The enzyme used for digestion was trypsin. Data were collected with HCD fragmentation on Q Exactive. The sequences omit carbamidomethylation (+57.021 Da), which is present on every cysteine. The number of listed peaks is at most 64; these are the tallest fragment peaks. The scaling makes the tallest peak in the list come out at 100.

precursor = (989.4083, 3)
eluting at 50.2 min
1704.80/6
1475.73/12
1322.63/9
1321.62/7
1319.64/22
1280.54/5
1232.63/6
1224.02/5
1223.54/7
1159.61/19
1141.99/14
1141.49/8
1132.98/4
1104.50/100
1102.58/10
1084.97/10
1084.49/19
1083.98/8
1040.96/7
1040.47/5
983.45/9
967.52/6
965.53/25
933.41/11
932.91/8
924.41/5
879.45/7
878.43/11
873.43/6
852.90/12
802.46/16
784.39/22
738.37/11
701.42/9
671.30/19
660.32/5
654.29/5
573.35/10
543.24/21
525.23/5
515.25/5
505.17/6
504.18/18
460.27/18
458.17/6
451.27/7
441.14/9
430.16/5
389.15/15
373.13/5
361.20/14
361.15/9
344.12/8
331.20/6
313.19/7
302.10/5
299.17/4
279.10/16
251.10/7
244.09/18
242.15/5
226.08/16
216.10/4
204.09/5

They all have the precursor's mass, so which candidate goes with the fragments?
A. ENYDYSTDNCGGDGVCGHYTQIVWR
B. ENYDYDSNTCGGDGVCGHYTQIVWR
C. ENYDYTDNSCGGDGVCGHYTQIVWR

B, which is ENYDYDSNTCGGDGVCGHYTQIVWR.

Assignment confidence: 99%
Fragment annotation: 361.20 [y2]; 460.27 [y3]; 573.35 [y4]; 701.42 [y5]; 802.46 [y6]; 965.53 [y7]; 1102.58 [y8]; 1159.61 [y9]; 1319.64 [y10]; 660.32 [y10^2]; 1475.73 [y12]; 738.37 [y12^2]; 1704.80 [y15]; 852.90 [y15^2]; 932.91 [y16^2]; 983.45 [y17^2]; 1040.47 [y18^2]; 1083.98 [y19^2]; 1141.49 [y20^2]; 1280.54 [y22^2]; 244.09 [b2]; 924.41 [y16-NH3^2]; 1132.98 [y20-NH3^2]; 226.08 [b2-H2O]; 389.15 [b3-H2O]; 504.18 [b4-H2O]; 216.10 [a2]; 242.15 [internal QI]; 251.10 [internal YD-CO]; 279.10 [internal YD]; 933.41 [y16^2 13C]; 1084.49 [y19^2 13C]; 1141.99 [y20^2 13C]